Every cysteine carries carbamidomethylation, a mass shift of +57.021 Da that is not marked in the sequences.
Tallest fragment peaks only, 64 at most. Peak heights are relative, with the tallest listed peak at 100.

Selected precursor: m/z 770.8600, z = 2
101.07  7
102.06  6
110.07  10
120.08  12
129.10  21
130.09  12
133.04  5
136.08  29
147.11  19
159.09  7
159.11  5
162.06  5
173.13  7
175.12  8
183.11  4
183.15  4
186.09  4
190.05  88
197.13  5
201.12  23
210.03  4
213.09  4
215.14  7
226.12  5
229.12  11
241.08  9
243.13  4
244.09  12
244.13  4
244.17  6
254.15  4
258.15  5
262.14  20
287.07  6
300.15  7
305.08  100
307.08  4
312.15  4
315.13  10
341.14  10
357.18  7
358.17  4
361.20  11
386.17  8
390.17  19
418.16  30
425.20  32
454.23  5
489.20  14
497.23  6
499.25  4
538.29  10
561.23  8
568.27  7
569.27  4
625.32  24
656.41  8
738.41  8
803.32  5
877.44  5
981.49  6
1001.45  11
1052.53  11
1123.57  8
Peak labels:
Imm-E: 102.06
y1-18: 129.10
y1-17: 130.09
Imm-Y: 136.08
y1: 147.11
a1: 162.06
internal IS-28: 173.13
internal IS-18: 183.11
internal AN: 186.09
b1: 190.05
internal IS: 201.12
internal EI-28: 215.14
internal DL: 229.12
b2-64: 241.08
internal EI: 243.13
internal NE: 244.09
y2-18: 244.13
y2: 262.14
b2-18: 287.07
internal DLA: 300.15
b2: 305.08
internal ANE: 315.13
internal NEI: 357.18
y6-17^2: 361.20
internal AANE: 386.17
a3: 390.17
b3: 418.16
y3: 425.20
b4: 489.20
y4: 538.29
y5: 625.32
y6: 738.41
b7: 803.32
y8: 981.49
y9: 1052.53
y10: 1123.57
Candidate: [+42.0106]-M[+15.9949]DLAANEISIYDK
Assignment confidence: fairly confident
Other contenders: n/a
Calculated mass: 1539.7127 Da
Precursor error: -4.7 ppm
Share of listed intensity explained: 78%
Species: Homo sapiens
Residues whose order the peaks leave open: N6-E7

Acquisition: Sampled organism(s): Homo sapiens. Conditions of this sample: material: ejaculated spermatozoa. The proteins were cleaved with trypsin. The peptide ions were fragmented by HCD.